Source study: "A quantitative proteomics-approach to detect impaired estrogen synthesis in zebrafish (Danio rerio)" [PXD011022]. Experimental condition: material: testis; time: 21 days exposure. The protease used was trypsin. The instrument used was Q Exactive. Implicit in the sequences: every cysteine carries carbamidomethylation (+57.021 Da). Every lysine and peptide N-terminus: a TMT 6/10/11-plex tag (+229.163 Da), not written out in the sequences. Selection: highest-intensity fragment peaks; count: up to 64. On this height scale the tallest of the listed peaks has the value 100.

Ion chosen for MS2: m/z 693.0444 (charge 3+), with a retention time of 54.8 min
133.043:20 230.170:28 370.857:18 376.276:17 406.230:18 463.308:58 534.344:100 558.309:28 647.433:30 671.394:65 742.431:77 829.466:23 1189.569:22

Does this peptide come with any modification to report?
No modifications to list.

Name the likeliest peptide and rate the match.
AQELASCEALQLASK
Reliability: 99%
Not ruled out: none

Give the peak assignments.
y1 at 376.276, y2 at 463.308, y3 at 534.344, y4 at 647.433, b3 at 558.309, b4 at 671.394, b5 at 742.431, b6 at 829.466, b9 at 1189.569, Imm-C(cam) at 133.043, intact tag at 230.170

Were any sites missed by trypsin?
There are none.

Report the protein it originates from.
Rho GTPase-activating protein gacN (si:ch211-1a19.3, A0A0R4IVF2), residues 154 to 168.

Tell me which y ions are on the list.
y1, y2, y3 and y4.

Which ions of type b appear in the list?
b3, b4, b5, b6 and b9.